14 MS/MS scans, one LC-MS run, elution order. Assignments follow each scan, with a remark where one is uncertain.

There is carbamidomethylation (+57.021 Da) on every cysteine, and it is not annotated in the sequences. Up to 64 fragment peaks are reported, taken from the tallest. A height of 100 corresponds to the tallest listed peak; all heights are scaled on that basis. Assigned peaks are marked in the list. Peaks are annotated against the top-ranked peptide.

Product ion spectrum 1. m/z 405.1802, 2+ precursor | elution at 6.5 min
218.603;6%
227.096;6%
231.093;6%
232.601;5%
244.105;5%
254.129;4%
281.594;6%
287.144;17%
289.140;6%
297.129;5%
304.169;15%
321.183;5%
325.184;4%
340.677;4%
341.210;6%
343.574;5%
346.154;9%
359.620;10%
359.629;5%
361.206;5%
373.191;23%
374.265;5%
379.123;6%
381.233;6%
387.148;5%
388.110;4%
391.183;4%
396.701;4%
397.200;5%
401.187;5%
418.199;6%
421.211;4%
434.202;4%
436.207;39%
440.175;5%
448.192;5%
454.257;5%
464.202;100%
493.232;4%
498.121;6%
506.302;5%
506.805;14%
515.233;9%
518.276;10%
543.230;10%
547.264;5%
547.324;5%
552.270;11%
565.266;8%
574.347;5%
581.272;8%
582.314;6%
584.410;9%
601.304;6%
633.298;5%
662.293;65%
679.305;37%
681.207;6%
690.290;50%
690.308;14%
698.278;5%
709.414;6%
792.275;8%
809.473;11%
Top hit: no reliable match

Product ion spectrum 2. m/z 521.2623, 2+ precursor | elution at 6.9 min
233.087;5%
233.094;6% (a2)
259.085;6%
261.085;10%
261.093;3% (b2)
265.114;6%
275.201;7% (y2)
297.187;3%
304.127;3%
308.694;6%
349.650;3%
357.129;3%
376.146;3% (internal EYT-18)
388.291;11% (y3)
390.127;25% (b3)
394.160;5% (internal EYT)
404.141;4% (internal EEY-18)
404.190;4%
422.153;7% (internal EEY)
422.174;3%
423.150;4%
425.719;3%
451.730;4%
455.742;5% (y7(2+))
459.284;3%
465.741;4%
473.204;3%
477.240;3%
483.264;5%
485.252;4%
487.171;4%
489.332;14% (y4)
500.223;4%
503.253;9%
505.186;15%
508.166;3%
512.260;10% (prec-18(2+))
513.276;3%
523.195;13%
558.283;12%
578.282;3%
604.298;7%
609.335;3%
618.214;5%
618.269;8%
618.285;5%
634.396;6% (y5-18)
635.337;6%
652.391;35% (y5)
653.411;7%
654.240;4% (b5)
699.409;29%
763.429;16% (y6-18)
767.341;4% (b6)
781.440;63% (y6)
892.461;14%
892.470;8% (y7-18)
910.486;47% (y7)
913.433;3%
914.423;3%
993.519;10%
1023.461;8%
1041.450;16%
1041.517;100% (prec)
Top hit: MEEYTLKK
How sure: very likely
Molecular formula: C46H76N10O15S | Mass error: -10.7 ppm

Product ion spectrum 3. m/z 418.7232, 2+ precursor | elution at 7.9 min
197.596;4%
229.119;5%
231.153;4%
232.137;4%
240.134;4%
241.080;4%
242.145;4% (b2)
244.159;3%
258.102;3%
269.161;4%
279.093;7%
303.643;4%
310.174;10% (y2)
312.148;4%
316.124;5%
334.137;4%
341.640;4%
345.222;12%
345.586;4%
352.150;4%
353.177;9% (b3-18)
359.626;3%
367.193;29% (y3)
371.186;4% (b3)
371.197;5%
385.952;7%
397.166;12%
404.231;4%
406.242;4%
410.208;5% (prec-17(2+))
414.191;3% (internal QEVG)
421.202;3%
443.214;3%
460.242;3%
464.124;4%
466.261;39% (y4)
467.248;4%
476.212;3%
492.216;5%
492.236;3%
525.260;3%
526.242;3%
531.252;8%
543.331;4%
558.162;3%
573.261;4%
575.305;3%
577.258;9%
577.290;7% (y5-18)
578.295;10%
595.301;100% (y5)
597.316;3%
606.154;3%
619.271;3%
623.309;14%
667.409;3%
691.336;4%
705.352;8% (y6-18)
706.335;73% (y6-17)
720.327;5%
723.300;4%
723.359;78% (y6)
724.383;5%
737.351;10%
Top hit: LQEVGYK
How sure: very likely
Molecular formula: C38H61N9O12 | Mass error: -14.5 ppm

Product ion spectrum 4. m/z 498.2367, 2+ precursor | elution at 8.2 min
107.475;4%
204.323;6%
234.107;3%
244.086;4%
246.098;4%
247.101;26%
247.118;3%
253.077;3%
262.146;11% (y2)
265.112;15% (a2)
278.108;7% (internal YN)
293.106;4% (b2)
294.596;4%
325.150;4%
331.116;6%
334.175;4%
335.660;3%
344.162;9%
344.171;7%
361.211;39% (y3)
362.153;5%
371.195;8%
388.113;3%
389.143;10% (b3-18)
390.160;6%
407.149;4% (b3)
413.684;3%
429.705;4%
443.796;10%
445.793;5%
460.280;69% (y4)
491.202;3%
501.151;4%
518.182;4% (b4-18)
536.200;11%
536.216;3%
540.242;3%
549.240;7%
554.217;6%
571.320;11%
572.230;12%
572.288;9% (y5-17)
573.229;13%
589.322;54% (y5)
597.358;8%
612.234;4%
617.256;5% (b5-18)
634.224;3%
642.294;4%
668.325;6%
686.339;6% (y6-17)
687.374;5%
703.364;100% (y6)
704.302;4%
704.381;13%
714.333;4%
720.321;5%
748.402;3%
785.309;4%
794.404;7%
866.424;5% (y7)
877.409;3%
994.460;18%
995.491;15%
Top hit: EYNEVVSR
How sure: very likely
Molecular formula: C42H66N12O16 | Mass error: -13.2 ppm

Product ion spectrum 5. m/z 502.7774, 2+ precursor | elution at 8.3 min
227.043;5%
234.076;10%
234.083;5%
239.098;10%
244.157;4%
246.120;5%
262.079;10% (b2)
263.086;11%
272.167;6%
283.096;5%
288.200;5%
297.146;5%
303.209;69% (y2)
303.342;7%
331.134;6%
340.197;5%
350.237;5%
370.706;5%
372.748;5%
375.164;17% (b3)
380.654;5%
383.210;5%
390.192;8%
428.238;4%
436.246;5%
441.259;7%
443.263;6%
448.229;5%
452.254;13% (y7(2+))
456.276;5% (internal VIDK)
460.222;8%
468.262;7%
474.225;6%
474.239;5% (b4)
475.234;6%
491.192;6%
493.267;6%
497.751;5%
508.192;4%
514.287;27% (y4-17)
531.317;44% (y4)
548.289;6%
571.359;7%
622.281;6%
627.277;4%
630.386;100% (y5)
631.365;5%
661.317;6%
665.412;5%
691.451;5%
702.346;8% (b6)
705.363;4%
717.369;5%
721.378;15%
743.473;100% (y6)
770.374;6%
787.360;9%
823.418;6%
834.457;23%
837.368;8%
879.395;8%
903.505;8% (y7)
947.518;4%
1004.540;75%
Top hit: TCLVIDKR
How sure: likely

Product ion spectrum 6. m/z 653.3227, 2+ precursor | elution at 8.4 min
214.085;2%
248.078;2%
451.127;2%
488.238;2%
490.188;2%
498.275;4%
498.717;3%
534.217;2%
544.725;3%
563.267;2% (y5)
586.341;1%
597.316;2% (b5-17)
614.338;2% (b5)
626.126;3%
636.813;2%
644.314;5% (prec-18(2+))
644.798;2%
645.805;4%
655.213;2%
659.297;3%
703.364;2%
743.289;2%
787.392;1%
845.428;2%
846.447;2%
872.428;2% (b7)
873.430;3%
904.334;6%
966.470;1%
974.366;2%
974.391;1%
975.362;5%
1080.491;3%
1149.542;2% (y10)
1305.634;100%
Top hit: RCIIAEEETGK
How sure: likely

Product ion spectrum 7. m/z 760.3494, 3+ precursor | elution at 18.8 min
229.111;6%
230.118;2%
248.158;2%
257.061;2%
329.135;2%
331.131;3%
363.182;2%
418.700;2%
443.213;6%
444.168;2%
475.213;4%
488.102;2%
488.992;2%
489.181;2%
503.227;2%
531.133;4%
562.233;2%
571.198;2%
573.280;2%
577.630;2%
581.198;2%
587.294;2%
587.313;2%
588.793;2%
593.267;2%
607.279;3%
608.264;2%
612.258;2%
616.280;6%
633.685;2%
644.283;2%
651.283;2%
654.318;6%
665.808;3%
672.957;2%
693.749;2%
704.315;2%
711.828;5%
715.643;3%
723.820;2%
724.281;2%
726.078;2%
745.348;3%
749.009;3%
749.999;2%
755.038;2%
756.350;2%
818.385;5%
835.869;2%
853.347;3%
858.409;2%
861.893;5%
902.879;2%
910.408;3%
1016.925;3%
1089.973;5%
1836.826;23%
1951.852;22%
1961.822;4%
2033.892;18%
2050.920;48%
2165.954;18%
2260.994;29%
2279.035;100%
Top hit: not identified

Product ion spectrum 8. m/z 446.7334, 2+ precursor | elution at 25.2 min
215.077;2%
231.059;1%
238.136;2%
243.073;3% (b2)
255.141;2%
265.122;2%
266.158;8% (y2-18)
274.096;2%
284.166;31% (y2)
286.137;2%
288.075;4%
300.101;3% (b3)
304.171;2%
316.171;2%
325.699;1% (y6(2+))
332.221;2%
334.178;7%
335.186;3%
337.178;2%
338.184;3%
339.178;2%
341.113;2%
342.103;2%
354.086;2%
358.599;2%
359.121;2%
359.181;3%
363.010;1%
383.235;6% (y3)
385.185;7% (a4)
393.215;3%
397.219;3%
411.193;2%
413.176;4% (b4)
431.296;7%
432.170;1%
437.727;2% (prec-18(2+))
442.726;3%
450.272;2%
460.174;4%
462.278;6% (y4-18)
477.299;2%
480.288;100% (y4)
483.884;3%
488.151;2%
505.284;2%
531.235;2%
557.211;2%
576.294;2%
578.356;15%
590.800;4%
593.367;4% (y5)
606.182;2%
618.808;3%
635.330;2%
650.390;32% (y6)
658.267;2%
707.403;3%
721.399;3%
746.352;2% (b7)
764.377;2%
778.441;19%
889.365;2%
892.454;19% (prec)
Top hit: (pyro)-QMGLPVHK
How sure: very likely
Molecular formula: C40H65N11O10S | Mass error: -12.8 ppm

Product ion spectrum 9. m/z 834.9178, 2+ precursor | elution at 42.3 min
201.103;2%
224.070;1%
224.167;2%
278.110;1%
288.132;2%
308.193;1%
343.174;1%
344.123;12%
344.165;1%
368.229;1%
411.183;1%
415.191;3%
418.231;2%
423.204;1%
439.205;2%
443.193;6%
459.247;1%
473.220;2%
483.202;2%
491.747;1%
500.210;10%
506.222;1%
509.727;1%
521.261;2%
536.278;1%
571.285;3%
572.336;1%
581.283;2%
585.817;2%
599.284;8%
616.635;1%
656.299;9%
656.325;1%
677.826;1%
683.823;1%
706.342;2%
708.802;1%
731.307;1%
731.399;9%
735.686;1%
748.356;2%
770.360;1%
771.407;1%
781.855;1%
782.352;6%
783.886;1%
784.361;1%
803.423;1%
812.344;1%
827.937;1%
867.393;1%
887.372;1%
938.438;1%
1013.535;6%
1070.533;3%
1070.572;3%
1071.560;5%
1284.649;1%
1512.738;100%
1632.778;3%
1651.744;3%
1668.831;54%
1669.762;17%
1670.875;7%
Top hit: no confident match

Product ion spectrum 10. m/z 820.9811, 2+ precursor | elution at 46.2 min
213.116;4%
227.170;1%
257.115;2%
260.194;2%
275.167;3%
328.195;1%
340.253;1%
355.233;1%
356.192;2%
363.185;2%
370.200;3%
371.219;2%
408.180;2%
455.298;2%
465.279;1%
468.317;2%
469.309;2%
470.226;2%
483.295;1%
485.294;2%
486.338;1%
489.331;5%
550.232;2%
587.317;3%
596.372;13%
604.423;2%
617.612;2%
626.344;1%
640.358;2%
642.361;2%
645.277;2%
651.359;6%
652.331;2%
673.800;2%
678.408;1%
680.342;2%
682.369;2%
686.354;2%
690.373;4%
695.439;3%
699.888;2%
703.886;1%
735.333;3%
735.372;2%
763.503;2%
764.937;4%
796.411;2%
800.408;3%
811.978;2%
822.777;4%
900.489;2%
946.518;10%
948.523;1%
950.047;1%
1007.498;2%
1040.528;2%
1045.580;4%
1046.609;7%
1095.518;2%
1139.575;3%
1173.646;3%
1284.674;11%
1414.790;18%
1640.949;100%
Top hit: no reliable match

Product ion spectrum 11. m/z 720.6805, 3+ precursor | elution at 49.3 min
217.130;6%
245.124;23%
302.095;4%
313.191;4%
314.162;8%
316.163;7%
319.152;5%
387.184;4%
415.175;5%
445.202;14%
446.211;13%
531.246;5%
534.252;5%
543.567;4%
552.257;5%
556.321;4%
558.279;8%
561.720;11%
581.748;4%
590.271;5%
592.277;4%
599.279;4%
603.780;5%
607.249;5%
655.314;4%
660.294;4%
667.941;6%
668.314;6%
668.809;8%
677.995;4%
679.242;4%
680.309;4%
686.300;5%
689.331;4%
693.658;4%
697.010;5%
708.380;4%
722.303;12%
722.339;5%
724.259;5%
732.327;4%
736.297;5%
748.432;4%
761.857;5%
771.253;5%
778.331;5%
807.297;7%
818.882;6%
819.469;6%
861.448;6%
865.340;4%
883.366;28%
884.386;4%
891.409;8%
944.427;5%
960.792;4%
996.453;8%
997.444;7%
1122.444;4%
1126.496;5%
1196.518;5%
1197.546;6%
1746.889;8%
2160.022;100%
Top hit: no reliable match

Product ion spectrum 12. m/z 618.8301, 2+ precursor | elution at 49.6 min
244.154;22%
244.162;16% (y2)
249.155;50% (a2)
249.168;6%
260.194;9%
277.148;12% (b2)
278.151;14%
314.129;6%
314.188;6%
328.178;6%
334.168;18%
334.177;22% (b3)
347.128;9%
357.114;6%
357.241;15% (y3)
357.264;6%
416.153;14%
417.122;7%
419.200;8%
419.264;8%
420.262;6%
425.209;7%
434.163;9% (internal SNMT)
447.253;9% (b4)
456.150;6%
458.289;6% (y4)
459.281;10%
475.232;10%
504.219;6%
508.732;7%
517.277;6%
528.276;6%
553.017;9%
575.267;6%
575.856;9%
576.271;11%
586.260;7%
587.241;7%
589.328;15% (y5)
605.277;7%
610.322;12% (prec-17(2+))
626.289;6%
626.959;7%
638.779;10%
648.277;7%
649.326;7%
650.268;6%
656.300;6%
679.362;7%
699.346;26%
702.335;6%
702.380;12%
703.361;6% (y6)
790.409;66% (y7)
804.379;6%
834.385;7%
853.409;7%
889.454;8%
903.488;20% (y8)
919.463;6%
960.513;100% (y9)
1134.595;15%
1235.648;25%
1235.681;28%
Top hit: YIGISNMTIPK
How sure: very likely
Molecular formula: C56H93N13O16S | Mass error: -10.3 ppm

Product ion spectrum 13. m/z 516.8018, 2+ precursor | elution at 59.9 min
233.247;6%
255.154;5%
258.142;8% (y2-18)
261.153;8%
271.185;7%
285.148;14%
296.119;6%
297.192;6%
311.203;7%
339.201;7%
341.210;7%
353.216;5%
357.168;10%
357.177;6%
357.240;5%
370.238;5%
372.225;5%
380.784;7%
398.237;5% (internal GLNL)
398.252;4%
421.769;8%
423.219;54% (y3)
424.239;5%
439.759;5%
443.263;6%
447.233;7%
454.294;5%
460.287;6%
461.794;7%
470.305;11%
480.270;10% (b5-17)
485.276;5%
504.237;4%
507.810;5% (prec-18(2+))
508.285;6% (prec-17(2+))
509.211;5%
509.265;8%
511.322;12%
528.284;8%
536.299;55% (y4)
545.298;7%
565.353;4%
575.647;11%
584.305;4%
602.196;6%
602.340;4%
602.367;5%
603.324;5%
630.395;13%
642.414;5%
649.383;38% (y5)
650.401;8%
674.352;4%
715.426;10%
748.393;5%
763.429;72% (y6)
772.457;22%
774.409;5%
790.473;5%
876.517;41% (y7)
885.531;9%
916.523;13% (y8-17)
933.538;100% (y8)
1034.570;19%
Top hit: VGLNLLFEK
How sure: near certain
Molecular formula: C49H81N11O13 | Mass error: -12.1 ppm

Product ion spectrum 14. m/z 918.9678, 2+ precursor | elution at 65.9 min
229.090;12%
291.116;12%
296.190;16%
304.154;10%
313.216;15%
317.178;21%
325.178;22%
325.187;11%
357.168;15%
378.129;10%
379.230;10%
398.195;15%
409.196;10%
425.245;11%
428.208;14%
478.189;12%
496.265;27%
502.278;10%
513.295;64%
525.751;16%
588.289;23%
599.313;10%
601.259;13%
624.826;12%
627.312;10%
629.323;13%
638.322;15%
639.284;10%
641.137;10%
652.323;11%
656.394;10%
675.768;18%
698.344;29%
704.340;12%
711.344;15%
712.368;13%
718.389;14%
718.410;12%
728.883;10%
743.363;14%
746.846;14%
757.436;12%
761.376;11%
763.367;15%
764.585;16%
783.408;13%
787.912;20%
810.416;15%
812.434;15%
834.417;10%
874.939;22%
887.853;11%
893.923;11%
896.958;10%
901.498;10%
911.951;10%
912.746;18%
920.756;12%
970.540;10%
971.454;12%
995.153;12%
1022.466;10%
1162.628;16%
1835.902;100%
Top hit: no reliable match

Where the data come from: Peptides were generated by digestion with trypsin.